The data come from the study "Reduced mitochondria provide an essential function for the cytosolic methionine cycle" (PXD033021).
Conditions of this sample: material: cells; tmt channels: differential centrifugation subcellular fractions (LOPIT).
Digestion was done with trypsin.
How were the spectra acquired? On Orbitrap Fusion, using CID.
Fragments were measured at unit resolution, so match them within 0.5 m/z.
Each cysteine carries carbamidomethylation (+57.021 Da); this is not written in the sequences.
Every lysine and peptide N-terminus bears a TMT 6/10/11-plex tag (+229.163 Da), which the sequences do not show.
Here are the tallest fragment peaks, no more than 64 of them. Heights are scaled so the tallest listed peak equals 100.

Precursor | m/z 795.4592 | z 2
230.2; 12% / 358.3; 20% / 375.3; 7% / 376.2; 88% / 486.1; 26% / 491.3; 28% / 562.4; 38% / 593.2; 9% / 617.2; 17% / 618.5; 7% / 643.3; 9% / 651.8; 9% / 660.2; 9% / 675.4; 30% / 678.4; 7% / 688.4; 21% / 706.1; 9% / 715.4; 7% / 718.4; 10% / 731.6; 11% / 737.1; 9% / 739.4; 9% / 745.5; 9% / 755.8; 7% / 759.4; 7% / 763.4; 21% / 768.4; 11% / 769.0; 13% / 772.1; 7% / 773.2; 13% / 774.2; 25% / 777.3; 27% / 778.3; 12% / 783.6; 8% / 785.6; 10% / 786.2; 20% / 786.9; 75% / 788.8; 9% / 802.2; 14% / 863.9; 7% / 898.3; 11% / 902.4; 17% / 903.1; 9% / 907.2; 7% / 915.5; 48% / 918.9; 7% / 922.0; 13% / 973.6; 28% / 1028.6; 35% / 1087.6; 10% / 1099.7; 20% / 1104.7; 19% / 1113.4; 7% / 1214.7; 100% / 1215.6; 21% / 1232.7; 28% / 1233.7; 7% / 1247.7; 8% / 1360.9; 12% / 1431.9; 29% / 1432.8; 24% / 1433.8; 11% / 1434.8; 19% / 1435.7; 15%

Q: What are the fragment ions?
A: 376.2 = y1, 491.3 = y2, 562.4 = y3, 675.4 = y4, 902.4 = y6, 973.6 = y7, 1104.7 = y8, 1232.7 = y9, 688.4 = b4, 915.5 = b6, 1028.6 = b7, 1099.7 = b8, 1214.7 = b9, 1087.6 = y8-NH3, 358.3 = b1 or y1-H2O, 617.2 = b3 or y9²⁺, 786.9 = precursor-H2O²⁺, 1215.6 = b9 isotope, 1233.7 = y9 isotope

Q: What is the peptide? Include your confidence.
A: QQMANIIADK
Reliability: confident, 99%

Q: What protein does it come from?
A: Trafficking protein particle complex subunit 8 (PAPYR_5739, A0ABQ8UJE2), residues 329 to 338.

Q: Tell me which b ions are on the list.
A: b4, b6, b7, b8 and b9.